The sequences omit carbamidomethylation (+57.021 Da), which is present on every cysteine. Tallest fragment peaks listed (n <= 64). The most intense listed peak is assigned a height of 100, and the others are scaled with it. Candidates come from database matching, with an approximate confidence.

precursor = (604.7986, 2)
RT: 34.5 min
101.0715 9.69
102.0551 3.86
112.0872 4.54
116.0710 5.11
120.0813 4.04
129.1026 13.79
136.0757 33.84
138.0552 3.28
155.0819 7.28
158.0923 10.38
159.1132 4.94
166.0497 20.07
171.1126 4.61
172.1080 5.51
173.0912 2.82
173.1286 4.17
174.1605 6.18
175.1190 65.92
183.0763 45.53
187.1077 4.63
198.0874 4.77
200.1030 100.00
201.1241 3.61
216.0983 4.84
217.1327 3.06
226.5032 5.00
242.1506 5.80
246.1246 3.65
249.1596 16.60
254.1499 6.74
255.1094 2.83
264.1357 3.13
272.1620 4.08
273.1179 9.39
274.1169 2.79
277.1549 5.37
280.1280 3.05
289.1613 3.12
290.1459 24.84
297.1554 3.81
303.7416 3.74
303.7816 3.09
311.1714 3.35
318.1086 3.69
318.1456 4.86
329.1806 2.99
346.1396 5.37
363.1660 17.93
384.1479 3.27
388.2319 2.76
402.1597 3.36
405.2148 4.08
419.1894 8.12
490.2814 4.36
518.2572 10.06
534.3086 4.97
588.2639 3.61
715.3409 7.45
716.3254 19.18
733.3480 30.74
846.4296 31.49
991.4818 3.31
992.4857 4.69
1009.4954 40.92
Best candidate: AQYLQSVEDR, 99%
Modified residues: none | Molecular formula: C51H81N15O19 | Calculated mass: 1207.5833 Da | Share of listed intensity explained: 78% | Cleavages seen: 7 of 9 | Protein match: Succinate dehydrogenase [ubiquinone] iron-sulfur subunit, mitochondrial (SdhB, P21914) | Position in protein: 177-186 | Order not fixed by the main ion series: A1-Q2, Q5-S6
Fragment annotation:
y1 175.1190
y2 290.1459
y3 419.1894
y4 518.2572
y6 733.3480
y7 846.4296
y8 1009.4954
b2 200.1030
b3 363.1660
y1-NH3 158.0923
y2-NH3 273.1179
y3-NH3 402.1597
y5-NH3 588.2639
y6-H2O 715.3409
y6-NH3 716.3254
y8-H2O 991.4818
b2-NH3 183.0763
b3-NH3 346.1396
a2 172.1080
int(SV-CO) 159.1132
int(SV) 187.1077
int(QS-H2O) 198.0874
int(QS) 216.0983
int(LQ) 242.1506
int(YL-CO) 249.1596
int(YL) 277.1549
int(LQS-H2O) 311.1714
int(LQS) 329.1806
int(QYL) 405.2148
Q immonium 101.0715
E immonium 102.0551
R-NH3 immonium 112.0872
Y immonium 136.0757

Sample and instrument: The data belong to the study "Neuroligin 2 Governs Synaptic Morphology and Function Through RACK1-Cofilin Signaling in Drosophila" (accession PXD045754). Sample from Drosophila melanogaster. Recorded for this sample: extract: affinity pull-down. Cleavage enzyme: trypsin. The instrument was Q Exactive, and the fragmentation method was HCD.